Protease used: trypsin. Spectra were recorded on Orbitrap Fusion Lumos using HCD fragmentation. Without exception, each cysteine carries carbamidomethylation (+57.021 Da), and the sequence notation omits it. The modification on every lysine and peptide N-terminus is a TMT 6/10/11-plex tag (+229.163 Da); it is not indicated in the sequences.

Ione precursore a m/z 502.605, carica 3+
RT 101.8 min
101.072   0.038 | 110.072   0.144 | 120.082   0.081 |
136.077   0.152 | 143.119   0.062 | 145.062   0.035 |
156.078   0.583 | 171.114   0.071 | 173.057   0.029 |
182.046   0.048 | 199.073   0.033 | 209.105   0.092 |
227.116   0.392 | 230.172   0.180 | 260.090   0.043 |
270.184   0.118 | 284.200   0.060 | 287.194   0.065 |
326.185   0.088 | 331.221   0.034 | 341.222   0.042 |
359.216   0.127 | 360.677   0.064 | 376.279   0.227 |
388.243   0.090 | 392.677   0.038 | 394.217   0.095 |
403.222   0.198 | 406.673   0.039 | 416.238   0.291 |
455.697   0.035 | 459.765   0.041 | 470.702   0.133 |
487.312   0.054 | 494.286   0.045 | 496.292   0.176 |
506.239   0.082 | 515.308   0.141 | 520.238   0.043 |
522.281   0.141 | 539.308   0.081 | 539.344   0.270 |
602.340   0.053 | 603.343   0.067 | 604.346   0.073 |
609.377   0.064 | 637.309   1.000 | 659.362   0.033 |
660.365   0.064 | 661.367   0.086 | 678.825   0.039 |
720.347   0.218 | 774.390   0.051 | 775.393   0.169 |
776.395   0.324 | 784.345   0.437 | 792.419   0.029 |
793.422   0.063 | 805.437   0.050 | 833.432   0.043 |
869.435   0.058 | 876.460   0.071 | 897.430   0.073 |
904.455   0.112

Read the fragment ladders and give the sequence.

In neutral form, the 3+ precursor at m/z 502.605 has a mass of 1504.793 Da.

y-ion series, C-terminus onward, starting at 19.018 (water plus a proton):
y1 156.078: +137.060 = H
y2 227.116: +71.038 = A
y3 326.185: +99.069 = V
y5 496.292: +170.107 = a gap that may be A + V, or G + L/I (this step gives no order)
y6 609.377: +113.085 = L/I
What is left from the last y ion to MH+: 896.42 = a gap that this step does not resolve

From the N-terminus, the b series, with one proton (1.007) as its origin:
b1 359.216: +358.209 = E with the terminal +229.16
b2 522.281: +163.065 = Y
b3 637.309: +115.028 = D
b4 784.345: +147.036 = M(+15.99)
b5 897.430: +113.085 = L/I

What the steps support is EYDM[+15.9949]LL(170.107 Da)VAH; they leave the rest open. Read L as L or I.

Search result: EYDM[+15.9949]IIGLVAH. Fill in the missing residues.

GL weighs 170.106, for the gap of 170.107.
Peptide mass: 1504.780 Da (calculated).

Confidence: 99%
Assigned peaks:
110.072	immonium H
136.077	immonium Y
143.119	internal-IG-CO
156.078	y1
171.114	internal-IG
209.105	y2-H2O
227.116	y2
230.172	tag ion
270.184	internal-GLV
284.200	internal-IIG
326.185	y3
331.221	a1
341.222	internal-GLVA
359.216	b1
494.286	a2
496.292	y5
522.281	b2
609.377	y6
637.309	b3
720.347	b4-CH4SO
784.345	b4
833.432	b5-CH4SO
869.435	a5
897.430	b5